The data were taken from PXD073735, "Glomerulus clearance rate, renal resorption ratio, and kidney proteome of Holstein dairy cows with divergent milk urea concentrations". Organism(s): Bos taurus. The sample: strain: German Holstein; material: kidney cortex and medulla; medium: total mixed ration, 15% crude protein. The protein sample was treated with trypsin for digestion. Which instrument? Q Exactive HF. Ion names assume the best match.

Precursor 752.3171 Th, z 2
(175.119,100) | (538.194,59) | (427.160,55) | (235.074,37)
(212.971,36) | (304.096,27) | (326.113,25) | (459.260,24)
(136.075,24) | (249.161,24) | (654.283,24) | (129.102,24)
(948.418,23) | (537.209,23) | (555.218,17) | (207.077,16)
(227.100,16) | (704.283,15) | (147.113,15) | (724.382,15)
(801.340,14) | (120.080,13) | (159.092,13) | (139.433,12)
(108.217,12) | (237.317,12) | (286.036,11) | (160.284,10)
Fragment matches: 175.12 is y1 | 326.11 is y2 | 427.16 is y3 | 555.22 is y4 | 654.28 is y5 | 801.34 is y6 | 948.42 is y7 | 235.07 is b2 | 537.21 is y4-H2O | 304.10 is b3-H2O | 538.19 is b5-H2O | 207.08 is a2 | 120.08 is immonium F | 136.08 is immonium Y
Candidate: M(ox)SSYAFFVQTC(triox)R
Confidence in the match: high
Modifications: oxidation on M1 and trioxidation on C11 | Formula: C64H94N16O22S2 | Precursor error: +1.8 ppm | Backbone bonds with an ion: 8 of 11 | Precursor neutral mass: 1502.620 Da